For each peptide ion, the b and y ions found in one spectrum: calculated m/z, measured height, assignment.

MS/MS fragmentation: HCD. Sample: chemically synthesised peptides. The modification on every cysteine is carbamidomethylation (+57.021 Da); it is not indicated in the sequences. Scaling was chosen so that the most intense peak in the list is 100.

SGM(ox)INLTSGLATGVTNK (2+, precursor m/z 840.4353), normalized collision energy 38
BEGIN PEAKS
[145.061,4%] b2
[147.113,14%] y1
[261.156,28%] y2
[292.096,100%] b3
[362.203,58%] y3
[402.235,2%] y8 2+
[405.180,14%] b4
[461.272,12%] y4
[518.293,38%] y5
[519.223,11%] b5
[619.341,48%] y6
[632.307,9%] b6
[690.378,36%] y7
[733.355,1%] b7
[803.462,7%] y8
[860.484,21%] y9
[947.516,30%] y10
[1048.563,38%] y11
[1161.647,12%] y12
[1275.690,13%] y13
[1388.774,4%] y14
END PEAKS

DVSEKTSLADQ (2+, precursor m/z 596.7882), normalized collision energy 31
BEGIN PEAKS
[147.076,100%] y1
[215.103,55%] b2
[262.103,94%] y2
[302.135,10%] b3
[333.140,16%] y3
[431.177,6%] b4
[446.225,9%] y4
[533.257,8%] y5
[559.272,4%] b5
[634.304,4%] y6
[660.320,12%] b6
[747.352,10%] b7
[762.399,16%] y7
[860.436,15%] b8
[891.442,14%] y8
[931.473,18%] b9
[978.474,96%] y9
[1046.500,32%] b10
END PEAKS

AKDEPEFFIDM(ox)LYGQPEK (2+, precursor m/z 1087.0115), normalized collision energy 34
BEGIN PEAKS
[147.113,14%] y1
[200.139,18%] b2
[276.155,11%] y2
[315.166,20%] b3
[373.208,100%] y3
[444.209,23%] b4
[501.267,3%] y4
[541.262,6%] b5
[558.288,24%] y5
[670.304,10%] b6
[721.352,17%] y6
[817.373,6%] b7
[834.436,8%] y7
[964.441,7%] b8
[981.471,9%] y8
[1077.525,4%] b9
[1096.498,9%] y9
[1192.552,4%] b10
[1209.582,8%] y10
[1356.650,8%] y11
[1452.672,3%] b12
[1503.719,4%] y12
[1729.814,5%] y14
END PEAKS

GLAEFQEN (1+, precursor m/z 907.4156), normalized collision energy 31
BEGIN PEAKS
[133.061,82%] y1
[171.113,57%] b2
[242.150,100%] b3
[262.103,38%] y2
[371.193,75%] b4
[390.162,39%] y3
[518.261,36%] b5
[537.230,27%] y4
[646.320,19%] b6
[775.362,12%] b7
END PEAKS

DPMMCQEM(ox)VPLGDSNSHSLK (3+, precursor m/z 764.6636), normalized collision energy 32
BEGIN PEAKS
[147.113,5%] y1
[213.087,12%] b2
[260.197,2%] y2
[344.127,23%] b3
[347.229,6%] y3
[386.701,1%] y7 2+
[444.215,1%] y8 2+
[472.725,3%] y9 2+
[475.168,13%] b4
[484.288,6%] y4
[529.267,4%] y10 2+
[571.320,6%] y5
[577.794,40%] y11 2+
[627.328,2%] y12 2+
[635.199,12%] b5
[685.363,4%] y6
[763.257,14%] b6
[772.395,16%] y7
[887.422,9%] y8
[892.300,32%] b7
[909.411,3%] y16 2+
[944.443,56%] y9
[974.932,1%] y17 2+
[1039.335,27%] b8
[1057.527,22%] y10
[1138.404,12%] b9
[1154.580,100%] y11
[1253.648,7%] y12
END PEAKS

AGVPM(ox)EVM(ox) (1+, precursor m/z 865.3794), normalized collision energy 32
BEGIN PEAKS
[166.053,10%] y1
[228.134,2%] b3
[265.122,8%] y2
[325.187,2%] b4
[394.164,4%] y3
[472.222,3%] b5
[541.200,4%] y4
[601.265,8%] b6
[638.252,100%] y5
[700.333,5%] b7
[737.321,2%] y6
END PEAKS

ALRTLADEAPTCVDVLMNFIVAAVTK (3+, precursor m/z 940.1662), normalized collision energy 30
BEGIN PEAKS
[147.113,8%] y1
[185.128,6%] b2
[248.160,14%] y2
[341.230,5%] b3
[347.229,11%] y3
[418.266,14%] y4
[471.256,3%] b9 2+
[489.303,17%] y5
[555.361,3%] b5
[570.306,2%] b11 2+
[588.372,17%] y6
[626.398,8%] b6
[699.856,3%] b13 2+
[701.456,15%] y7
[741.425,21%] b7
[757.369,20%] b14 2+
[806.904,12%] b15 2+
[848.524,9%] y8
[863.446,3%] b16 2+
[870.468,23%] b8
[939.497,5%] y17 2+
[941.505,100%] b9
[962.567,32%] y9
[1059.522,3%] b19 2+
[1093.607,43%] y10
[1139.605,11%] b11
[1206.692,29%] y11
[1299.636,7%] b12
[1305.760,7%] y12
[1420.787,14%] y13
[1513.732,5%] b14
END PEAKS

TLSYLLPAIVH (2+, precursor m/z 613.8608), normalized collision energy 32
BEGIN PEAKS
[156.077,31%] y1
[215.139,49%] b2
[255.145,32%] y2
[268.663,2%] y5 2+
[302.171,19%] b3
[368.229,10%] y3
[439.266,3%] y4
[465.234,5%] b4
[536.319,100%] y5
[578.318,5%] b5
[649.403,35%] y6
[762.487,22%] y7
[925.551,13%] y8
[1012.583,34%] y9
END PEAKS

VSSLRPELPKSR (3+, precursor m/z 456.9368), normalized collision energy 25
BEGIN PEAKS
[175.119,2%] y1
[187.108,7%] b2
[244.153,6%] y4 2+
[300.695,4%] y5 2+
[487.299,8%] y4
[491.793,1%] y8 2+
[548.335,3%] y9 2+
[591.851,58%] y10 2+
[635.367,100%] y11 2+
[769.420,4%] b7
[882.504,3%] b8
END PEAKS

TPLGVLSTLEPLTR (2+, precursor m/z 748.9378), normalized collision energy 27
BEGIN PEAKS
[175.119,3%] y1
[199.108,13%] b2
[276.167,2%] y2
[312.192,18%] b3
[369.213,25%] b4
[468.282,48%] b5
[486.303,42%] y4
[581.366,30%] b6
[615.346,24%] y5
[649.888,4%] y12 2+
[668.398,7%] b7
[698.414,28%] y13 2+
[728.430,23%] y6
[769.445,4%] b8
[829.478,31%] y7
[882.529,5%] b9
[916.510,88%] y8
[1011.572,16%] b10
[1029.594,100%] y9
[1128.662,14%] y10
[1185.684,41%] y11
[1298.768,16%] y12
END PEAKS

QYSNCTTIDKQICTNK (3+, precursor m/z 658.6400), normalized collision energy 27
BEGIN PEAKS
[147.113,23%] y1
[261.156,8%] y2
[362.203,8%] y3
[446.239,12%] y7 2+
[503.753,15%] y8 2+
[522.234,25%] y4
[560.295,8%] y9 2+
[610.819,23%] y10 2+
[635.318,17%] y5
[661.343,44%] y11 2+
[726.843,8%] b12 2+
[741.358,44%] y12 2+
[763.377,15%] y6
[798.379,40%] y13 2+
[841.895,100%] y14 2+
[891.472,8%] y7
[923.427,12%] y15 2+
[1006.499,10%] y8
[1119.583,10%] y9
END PEAKS

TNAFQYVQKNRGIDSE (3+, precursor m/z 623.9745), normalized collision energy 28
BEGIN PEAKS
[148.060,11%] y1
[216.098,44%] b2
[235.092,7%] y2
[287.135,15%] b3
[350.119,1%] y3
[434.203,2%] b4
[459.736,1%] y8 2+
[523.765,3%] y9 2+
[573.299,5%] y10 2+
[654.831,20%] y11 2+
[675.849,3%] b11 2+
[676.326,2%] y6
[718.860,39%] y12 2+
[760.902,1%] b13 2+
[790.369,5%] y7
[792.394,56%] y13 2+
[818.416,4%] b14 2+
[827.913,100%] y14 2+
[861.932,2%] b15 2+
[884.934,21%] y15 2+
[918.464,3%] y8
[1046.522,5%] y9
[1145.591,2%] y10
[1308.654,2%] y11
END PEAKS